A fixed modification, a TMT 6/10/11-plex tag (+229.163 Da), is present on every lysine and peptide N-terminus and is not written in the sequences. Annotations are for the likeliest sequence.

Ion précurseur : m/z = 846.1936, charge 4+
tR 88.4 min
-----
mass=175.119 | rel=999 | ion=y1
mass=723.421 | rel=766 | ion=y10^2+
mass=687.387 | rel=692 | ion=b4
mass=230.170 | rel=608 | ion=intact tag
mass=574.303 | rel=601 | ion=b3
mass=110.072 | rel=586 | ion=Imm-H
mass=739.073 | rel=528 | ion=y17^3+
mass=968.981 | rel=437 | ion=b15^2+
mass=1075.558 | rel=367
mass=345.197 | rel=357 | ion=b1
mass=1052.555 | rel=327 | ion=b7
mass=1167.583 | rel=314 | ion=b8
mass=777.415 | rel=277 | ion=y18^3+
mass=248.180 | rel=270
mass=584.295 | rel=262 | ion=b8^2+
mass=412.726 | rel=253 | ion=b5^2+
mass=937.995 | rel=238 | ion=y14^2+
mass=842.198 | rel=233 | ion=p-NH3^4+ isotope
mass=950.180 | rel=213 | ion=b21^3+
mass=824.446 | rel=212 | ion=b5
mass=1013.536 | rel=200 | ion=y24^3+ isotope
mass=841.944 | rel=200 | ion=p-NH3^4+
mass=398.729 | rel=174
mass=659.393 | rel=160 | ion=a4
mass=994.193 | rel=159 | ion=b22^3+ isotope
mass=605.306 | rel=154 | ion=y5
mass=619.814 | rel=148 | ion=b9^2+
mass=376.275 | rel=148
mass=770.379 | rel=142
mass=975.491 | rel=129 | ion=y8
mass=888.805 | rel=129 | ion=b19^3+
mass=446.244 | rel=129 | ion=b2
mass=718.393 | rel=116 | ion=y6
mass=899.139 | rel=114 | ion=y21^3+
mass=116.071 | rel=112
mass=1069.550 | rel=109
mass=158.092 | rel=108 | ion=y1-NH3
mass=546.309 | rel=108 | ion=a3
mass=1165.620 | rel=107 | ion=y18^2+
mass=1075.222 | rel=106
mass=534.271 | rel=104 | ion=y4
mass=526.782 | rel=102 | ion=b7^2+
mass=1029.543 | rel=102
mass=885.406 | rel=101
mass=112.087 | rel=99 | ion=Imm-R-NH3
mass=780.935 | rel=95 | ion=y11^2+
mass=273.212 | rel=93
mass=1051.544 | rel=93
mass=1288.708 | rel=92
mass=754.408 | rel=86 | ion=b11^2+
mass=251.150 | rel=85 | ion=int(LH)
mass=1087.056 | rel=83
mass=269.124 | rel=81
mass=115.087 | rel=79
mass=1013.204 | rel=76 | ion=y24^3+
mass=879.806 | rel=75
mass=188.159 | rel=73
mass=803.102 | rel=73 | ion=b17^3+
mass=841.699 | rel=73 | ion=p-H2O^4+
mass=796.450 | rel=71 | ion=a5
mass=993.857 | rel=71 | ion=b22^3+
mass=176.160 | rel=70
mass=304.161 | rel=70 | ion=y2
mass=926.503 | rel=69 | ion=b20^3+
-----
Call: DTQLHLDDALRGQEDLKEQLAMVER (0.99)
Elemental formula: C138[13C]8H243N39[15N]2O48S; Error: -9.2 ppm; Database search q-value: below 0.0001; Neutral mass: 3380.745 Da; Order not fixed by the main ion series: L6-D7, L10-R11, G12-E14, L16-K17, E18-Q19

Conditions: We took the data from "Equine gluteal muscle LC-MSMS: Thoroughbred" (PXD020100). This one is from Equus caballus. Conditions of this sample: strain: Thoroughbred; material: gluteus medius muscle; mixed groups: 5 RER-susceptible and 5 control horses in one TMT11 multiplex. The peptides result from digestion with trypsin. Acquisition instrument: Q Exactive HF.